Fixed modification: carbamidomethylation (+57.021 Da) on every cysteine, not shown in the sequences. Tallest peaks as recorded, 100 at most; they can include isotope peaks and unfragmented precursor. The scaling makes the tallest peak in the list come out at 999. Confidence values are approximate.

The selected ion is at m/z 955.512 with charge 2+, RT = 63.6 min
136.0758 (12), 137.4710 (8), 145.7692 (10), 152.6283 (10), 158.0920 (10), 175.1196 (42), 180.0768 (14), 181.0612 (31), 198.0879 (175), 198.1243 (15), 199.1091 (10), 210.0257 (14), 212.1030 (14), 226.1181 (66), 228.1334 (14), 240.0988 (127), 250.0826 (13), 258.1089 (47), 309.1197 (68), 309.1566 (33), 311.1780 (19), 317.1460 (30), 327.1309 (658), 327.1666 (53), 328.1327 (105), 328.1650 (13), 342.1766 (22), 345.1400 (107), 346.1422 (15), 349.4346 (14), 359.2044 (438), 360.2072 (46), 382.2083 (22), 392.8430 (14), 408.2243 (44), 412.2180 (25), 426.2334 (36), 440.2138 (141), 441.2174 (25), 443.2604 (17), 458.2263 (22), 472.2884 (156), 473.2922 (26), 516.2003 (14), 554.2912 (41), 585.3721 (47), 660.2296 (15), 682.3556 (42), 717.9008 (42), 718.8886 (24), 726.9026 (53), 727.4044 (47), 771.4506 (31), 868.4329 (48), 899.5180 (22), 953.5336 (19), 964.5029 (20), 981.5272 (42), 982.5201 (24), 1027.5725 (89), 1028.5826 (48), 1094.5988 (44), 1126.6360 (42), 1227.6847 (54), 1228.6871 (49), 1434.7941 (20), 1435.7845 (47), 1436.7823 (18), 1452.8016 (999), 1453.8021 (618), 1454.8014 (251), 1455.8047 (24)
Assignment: [Acetyl]-SQSIPQTVQQWIIPSR
Confidence in the match: 99%
PTMs: acetylation on the N-terminus
Intensity explained: 86%
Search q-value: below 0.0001
From protein: Enoyl reductase (ER) domain-containing protein (FUG_LOCUS323973, A0A2H3FW58)
Residues: 2-17
Species: Gibberella zeae
Precursor neutral mass: 1909.009 Da
Order not shown by the fragments: S1-Q2, P5-Q6, P14-S15
Peak assignments: {"175.12": "y1", "359.20": "y3", "472.29": "y4", "585.37": "y5", "771.45": "y6", "899.52": "y7", "1027.57": "y8", "1126.64": "y9", "1227.68": "y10", "1452.80": "y12", "726.90": "y12^2", "258.11": "b2", "345.14": "b3", "458.23": "b4", "158.09": "y1-NH3", "342.18": "y3-NH3", "1434.79": "y12-H2O", "1435.78": "y12-NH3", "717.90": "y12-H2O^2", "240.10": "b2-H2O", "327.13": "b3-H2O", "440.21": "b4-H2O", "317.15": "a3", "198.12": "internal PQ-CO", "226.12": "internal PQ", "228.13": "internal VQ", "309.16": "internal PQT-H2O", "327.17": "internal PQT", "426.23": "internal QSIP", "554.29": "internal PQTVQ", "682.36": "internal PQTVQQ", "328.13": "b3-H2O iso1", "346.14": "b3 iso1", "360.21": "y3 iso1", "441.22": "b4-H2O iso1", "473.29": "y4 iso1", "727.40": "y12^2 iso1", "1028.58": "y8 iso1", "1228.69": "y10 iso1", "1436.78": "y12-NH3 iso1", "1453.80": "y12 iso1", "1454.80": "y12 iso2", "1455.80": "y12 iso3"}

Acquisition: Origin (species): Fusarium graminearum. enzyme=trypsin. Spectrometer: Q Exactive.